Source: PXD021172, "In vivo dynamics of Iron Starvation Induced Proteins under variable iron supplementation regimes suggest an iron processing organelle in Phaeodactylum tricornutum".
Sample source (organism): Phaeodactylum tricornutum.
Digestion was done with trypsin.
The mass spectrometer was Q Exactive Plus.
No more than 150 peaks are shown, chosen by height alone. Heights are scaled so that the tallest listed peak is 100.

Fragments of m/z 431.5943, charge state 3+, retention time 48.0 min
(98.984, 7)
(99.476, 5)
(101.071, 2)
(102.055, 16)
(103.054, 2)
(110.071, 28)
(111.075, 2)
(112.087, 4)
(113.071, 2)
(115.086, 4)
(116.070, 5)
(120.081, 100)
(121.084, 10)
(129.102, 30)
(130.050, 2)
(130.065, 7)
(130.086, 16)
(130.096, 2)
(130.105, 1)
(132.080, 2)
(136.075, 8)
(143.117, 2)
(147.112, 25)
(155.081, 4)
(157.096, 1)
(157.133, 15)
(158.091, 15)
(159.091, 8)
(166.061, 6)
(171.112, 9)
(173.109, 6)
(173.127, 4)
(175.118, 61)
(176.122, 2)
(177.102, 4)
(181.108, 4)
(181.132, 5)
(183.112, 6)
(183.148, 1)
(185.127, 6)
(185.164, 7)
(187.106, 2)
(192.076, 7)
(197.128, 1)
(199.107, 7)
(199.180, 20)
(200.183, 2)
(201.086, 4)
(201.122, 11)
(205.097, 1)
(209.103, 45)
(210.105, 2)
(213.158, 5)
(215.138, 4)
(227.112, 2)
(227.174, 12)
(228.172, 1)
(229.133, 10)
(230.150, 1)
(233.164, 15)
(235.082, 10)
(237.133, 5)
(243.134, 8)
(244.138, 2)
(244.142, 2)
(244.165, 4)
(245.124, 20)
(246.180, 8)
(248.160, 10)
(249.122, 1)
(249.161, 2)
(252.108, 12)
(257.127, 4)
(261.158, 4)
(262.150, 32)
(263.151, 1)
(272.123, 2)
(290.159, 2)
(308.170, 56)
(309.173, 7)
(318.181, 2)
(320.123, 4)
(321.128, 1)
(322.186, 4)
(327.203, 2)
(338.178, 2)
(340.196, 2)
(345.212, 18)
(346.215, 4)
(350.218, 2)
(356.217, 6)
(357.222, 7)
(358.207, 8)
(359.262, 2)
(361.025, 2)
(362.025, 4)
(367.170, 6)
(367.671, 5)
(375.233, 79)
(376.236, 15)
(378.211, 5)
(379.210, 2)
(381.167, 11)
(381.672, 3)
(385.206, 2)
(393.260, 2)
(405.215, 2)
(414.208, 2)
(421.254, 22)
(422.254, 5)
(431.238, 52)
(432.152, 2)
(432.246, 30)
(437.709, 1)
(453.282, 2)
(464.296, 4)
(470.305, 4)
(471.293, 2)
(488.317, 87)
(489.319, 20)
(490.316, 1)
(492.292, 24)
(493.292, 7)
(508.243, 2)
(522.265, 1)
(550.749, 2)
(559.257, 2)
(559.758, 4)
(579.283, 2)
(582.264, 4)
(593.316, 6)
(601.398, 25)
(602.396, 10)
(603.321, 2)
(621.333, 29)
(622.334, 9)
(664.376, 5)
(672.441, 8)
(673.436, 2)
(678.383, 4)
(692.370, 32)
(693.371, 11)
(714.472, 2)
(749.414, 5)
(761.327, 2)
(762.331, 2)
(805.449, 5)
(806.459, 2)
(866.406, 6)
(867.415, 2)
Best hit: AHVLAEALLLSR
Match confidence: 99%
Molecular formula: C58H101N17O16 | Matched intensity: 57% | Bonds covered: 10 of 11 | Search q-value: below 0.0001 | Observed mass: 1291.761 Da
Fragment annotation: 102.055 immonium E, 110.071 immonium H, 111.075 immonium H 13C, 112.087 immonium R-NH3, 157.133 internal LA-CO, 158.091 y1-NH3, 173.127 internal LS-CO, 175.118 y1, 176.122 y1 13C, 181.108 a2, 183.112 internal LS-H2O, 185.127 internal LA, 185.164 internal VL-CO, 199.180 internal LL-CO, 200.183 internal LL-CO 13C, 201.086 internal AE, 201.122 internal LS, 209.103 b2, 210.105 b2 13C, 213.158 internal VL, 227.174 internal LL, 237.133 internal HV, 244.142 y2-H2O, 245.124 y2-NH3, 262.150 y2, 263.151 y2 13C, 272.123 internal AEA, 290.159 b3-H2O, 308.170 b3, 309.173 b3 13C, 350.218 internal HVL, 357.222 y3-H2O, 358.207 y3-NH3, 375.233 y3, 376.236 y3 13C, 385.206 internal LAEA, 393.260 a4, 421.254 b4, 422.254 b4 13C, 464.296 a5, 470.305 y4-H2O, 471.293 y4-NH3, 488.317 y4, 489.319 y4 13C, 492.292 b5, 493.292 b5 13C, 601.398 y5, 602.396 y5 13C, 603.321 b6-H2O, 621.333 b6, 622.334 b6 13C, 664.376 a7, 672.441 y6, 692.370 b7, 693.371 b7 13C, 805.449 b8, 806.459 b8 13C